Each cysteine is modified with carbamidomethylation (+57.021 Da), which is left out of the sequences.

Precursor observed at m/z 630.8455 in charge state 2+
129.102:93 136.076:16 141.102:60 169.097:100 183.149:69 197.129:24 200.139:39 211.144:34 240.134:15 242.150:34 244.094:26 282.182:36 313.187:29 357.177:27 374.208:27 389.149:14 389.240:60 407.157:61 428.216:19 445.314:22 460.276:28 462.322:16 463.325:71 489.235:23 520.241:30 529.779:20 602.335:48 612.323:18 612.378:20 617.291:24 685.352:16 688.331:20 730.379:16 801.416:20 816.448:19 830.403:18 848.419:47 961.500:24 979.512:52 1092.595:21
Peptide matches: {"APIYDQIAKEL": 0.99}
PTMs: none; Elemental formula: C58H93N13O18; Calculated mass: 1259.6762 Da; Share of listed intensity explained: 52%; Bond coverage: 6 of 10; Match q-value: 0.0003; Protein match: DnaJ homolog subfamily C member 10 (dnj-27, Q9XWE1); Protein's organism: Caenorhabditis elegans; Order not shown by the fragments: A1-P2, D5-Q6, K9-L11
Peaks accounted for: 389.240 = y3, 460.276 = y4, 816.448 = y7, 979.512 = y8, 1092.595 = y9, 169.097 = b2, 282.182 = b3, 688.331 = b6, 801.416 = b7, 961.500 = y8-H2O, 141.102 = a2, 313.187 = QIA internal, 357.177 = DQI internal, 374.208 = PIY internal, 407.157 = YDQ internal, 428.216 = DQIA internal, 489.235 = PIYD internal, 520.241 = IYDQ internal, 617.291 = PIYDQ internal, 730.379 = PIYDQI internal, 136.076 = immonium Y

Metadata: The biological source of the sample is Caenorhabditis elegans. The study asks whether the disordered C-terminal domain of the synaptonemal complex protein SYP-4 carries phosphorylation sites that regulate meiotic crossovers in C. elegans. HA-tagged SYP-4 was immunoprecipitated from meiotic nuclei of synchronised young adults (three biological replicates; two trypsin-digested, one chymotrypsin-digested) and analysed for phosphosites. There are no treatment or genotype comparisons. Protease used: chymotrypsin.